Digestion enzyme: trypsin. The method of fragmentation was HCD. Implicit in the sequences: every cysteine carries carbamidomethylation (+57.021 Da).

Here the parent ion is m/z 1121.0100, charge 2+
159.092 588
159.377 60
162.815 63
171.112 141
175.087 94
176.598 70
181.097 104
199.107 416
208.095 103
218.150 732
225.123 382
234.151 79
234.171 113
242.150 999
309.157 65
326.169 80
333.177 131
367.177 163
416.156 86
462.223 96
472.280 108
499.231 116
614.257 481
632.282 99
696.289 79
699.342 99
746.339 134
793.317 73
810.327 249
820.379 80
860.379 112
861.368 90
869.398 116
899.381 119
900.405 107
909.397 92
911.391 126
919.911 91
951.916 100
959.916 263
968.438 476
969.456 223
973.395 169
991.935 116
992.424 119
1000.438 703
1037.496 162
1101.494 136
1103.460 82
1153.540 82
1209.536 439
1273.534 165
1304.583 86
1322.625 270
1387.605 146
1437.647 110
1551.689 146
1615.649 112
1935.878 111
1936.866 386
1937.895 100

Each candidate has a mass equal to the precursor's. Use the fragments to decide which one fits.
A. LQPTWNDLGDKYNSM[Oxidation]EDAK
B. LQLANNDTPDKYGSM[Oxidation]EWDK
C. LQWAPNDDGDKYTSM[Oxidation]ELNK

The answer is A, LQPTWNDLGDKYNSM[Oxidation]EDAK. The number of matched b and y ions is 11 for A, 2 for B and 2 for C.

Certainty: very strong, 99%
Fragment assignments: 159.09 immonium W, 171.11 int(LG), 181.10 int(PT-18), 199.11 int(PT), 218.15 y2, 225.12 b2-17, 242.15 b2, 333.18 y3, 416.16 int(WND), 462.22 y4, 499.23 int(PTWN), 614.26 int(PTWND), 696.29 y6, 793.32 y7-17, 810.33 y7, 909.40 y8-64, 919.91 y16-64^2, 951.92 y16^2, 968.44 y17-64^2, 973.40 y8, 991.94 y17-17^2, 1000.44 y17^2, 1037.50 y9-64, 1101.49 y9, 1209.54 y11-64, 1273.53 y11, 1322.63 y12-64, 1437.65 y13-64, 1551.69 y14-64, 1935.88 y17-64